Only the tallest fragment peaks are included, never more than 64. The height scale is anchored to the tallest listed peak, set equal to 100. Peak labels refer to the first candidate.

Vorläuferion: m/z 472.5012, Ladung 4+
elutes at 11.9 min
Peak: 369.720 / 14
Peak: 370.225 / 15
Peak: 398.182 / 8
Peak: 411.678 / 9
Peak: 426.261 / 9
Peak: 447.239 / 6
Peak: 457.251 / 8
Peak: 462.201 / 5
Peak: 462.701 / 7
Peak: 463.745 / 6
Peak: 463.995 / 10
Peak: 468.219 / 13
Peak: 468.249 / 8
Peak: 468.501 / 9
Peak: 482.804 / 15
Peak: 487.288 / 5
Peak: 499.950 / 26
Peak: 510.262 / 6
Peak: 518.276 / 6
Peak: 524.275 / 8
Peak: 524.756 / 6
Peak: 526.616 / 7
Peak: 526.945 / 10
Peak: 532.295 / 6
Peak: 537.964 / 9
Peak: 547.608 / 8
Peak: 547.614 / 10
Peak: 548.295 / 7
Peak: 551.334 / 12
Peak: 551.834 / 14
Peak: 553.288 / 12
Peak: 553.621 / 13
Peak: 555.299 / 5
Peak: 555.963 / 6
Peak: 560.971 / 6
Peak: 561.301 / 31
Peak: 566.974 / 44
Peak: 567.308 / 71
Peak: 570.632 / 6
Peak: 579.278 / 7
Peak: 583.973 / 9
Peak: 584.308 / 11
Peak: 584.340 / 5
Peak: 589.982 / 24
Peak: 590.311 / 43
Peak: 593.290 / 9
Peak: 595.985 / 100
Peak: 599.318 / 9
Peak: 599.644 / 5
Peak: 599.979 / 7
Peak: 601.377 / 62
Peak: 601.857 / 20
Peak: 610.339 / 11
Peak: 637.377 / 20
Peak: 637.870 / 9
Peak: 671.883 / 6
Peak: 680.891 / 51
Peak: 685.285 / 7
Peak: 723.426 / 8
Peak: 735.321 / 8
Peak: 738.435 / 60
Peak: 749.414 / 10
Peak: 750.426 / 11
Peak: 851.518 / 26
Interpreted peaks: 595.985: y16+++; 567.308: y15+++ isotope; 601.377: y5; 738.435: y6; 680.891: y12++; 566.974: y15+++; 499.950: y13+++; 851.518: y7; 637.377: y11++; 601.857: y10++; 482.804: y8++; 369.720: y6++; 551.834: y9++ isotope; 551.334: y9++; 749.414: y13++; 426.261: y7++; 537.964: y14+++; 468.501: precursor-NH3++++ isotope; 468.249: precursor-NH3++++; 685.285: b7; 447.239: y16++++; 671.883: y12-H2O++; 462.201: b9++
Top hit: TSSNHSATHLLHQGLRK, probability 99%
Calculated mass: 1885.9871 Da
Backbone bonds with an ion: 12 of 16
Residues the ladder does not order: Q13-K17

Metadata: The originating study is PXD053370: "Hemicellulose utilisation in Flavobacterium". The analysed material came from Flavobacterium sp. F52. Cultures harvested at mid-late growth, lysed by boiling in LDS buffer, single SDS-PAGE gel band excised, reduced/alkylated, trypsin digested; nanoLC-ESI-MS/MS on Orbitrap Fusion, 60 min gradient, 25 cm column; MaxQuant LFQ. Experimental condition: strain: DSM2064 (UW101); material: whole cells; medium: minimal A medium with glucose. The enzyme used for digestion was trypsin. MS instrument: Orbitrap Fusion.